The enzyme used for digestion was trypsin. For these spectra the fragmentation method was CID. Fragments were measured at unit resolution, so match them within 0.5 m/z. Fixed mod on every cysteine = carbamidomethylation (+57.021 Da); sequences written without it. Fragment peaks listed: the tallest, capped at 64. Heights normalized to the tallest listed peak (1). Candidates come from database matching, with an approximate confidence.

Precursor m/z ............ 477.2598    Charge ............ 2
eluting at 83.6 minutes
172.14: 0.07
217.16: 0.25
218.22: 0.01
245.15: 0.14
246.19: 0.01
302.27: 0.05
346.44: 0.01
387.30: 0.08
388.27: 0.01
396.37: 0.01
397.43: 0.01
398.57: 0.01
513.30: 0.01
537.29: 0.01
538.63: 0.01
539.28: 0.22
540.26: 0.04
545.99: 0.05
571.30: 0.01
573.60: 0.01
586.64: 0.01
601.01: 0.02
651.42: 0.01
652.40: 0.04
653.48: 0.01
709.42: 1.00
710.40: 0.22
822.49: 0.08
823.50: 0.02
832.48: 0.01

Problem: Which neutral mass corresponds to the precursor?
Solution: A neutral mass of 952.505 Da follows from (m/z − 1.00728) × 2.

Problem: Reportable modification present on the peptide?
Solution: Negative.

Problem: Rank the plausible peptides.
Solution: MIGLGAYTK
ID confidence: confident, 99%
Competing matches: nothing close

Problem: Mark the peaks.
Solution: 539.28: y5+; 652.40: y6+; 709.42: y7+; 822.49: y8+; 245.15: b2+; 302.27: b3+; 217.16: a2+; 387.30: a4+; 540.26: y5+ iso1; 653.48: y6+ iso1; 710.40: y7+ iso1; 823.50: y8+ iso1

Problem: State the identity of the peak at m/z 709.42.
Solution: The signal at m/z 709.42 is annotated y7+: the last 7 residues (GLGAYTK), charge 1+.

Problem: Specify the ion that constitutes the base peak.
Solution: m/z 709.42 is identified as y7+, representing the last 7 residues (GLGAYTK), charge 1+.

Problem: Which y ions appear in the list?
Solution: y5, y6, y7 and y8.